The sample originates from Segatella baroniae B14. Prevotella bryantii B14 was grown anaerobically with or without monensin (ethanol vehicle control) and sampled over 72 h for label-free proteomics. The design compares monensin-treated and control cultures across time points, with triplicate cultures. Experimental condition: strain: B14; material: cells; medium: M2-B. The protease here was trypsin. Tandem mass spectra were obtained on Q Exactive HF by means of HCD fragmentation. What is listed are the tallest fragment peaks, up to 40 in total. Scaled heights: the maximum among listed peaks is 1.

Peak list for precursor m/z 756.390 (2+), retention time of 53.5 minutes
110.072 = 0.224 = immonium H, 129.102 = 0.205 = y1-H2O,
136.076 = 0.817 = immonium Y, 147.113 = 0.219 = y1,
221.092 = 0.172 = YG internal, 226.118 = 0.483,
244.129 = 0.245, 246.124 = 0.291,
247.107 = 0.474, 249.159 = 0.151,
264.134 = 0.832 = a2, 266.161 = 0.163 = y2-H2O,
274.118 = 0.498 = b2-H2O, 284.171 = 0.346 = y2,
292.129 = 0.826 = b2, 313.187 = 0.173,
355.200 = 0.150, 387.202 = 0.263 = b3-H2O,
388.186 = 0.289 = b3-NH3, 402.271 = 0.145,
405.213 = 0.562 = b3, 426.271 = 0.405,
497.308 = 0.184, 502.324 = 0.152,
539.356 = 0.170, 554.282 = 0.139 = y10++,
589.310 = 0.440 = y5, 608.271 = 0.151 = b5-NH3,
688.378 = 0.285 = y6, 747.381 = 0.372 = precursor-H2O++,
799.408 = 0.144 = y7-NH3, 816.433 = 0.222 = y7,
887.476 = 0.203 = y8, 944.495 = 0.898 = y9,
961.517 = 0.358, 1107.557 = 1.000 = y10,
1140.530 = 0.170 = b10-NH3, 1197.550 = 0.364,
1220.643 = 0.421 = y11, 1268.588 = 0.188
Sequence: QYIYGAQVSFAHK (high)
PTMs: none
Intensity explained: 71%
Bonds covered: 9 of 12
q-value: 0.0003
Taxon: Segatella baroniae
Measured neutral mass: 1510.765 Da
Order taken from the database: Q1-Y2, S9-A11